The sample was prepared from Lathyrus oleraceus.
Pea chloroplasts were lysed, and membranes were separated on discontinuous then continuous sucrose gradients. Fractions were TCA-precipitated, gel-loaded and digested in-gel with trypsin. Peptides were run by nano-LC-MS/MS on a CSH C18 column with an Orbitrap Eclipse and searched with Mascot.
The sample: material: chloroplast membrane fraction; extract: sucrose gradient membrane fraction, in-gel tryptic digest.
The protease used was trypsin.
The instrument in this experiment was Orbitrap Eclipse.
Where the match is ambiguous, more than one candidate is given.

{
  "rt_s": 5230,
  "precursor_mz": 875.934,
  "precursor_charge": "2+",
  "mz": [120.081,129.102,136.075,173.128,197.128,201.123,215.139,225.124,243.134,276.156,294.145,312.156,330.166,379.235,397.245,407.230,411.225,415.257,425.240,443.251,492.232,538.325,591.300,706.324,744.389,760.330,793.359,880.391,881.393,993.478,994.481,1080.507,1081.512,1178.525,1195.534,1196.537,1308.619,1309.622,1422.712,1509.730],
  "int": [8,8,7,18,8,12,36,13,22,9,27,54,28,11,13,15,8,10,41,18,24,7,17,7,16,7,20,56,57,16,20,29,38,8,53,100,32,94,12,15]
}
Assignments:
276.156,y2
492.232,y4
591.300,y5
706.324,y6
793.359,y7
880.391,y8
993.478,y9
1080.507,y10
1195.534,y11
1308.619,y12
243.134,b2
330.166,b3
443.251,b4
129.102,y1-H2O
225.124,b2-H2O
312.156,b3-H2O
425.240,b4-H2O
538.325,b5-H2O
215.139,a2
415.257,a4
173.128,internal-LS-CO
201.123,internal-LS
881.393,y8 M+1
994.481,y9 M+1
1081.512,y10 M+1
Hits: {"ELSIIDSISSDVSEEK": 0.99}
Molecular formula: C73H123N17O32
Calculated monoisotopic mass: 1749.8520 Da
Intensity explained: 65%
Backbone bonds with an ion: 12 of 15
Observed mass: 1749.853 Da
Residues whose order the peaks leave open: E1-L2, S13-E14, E15-K16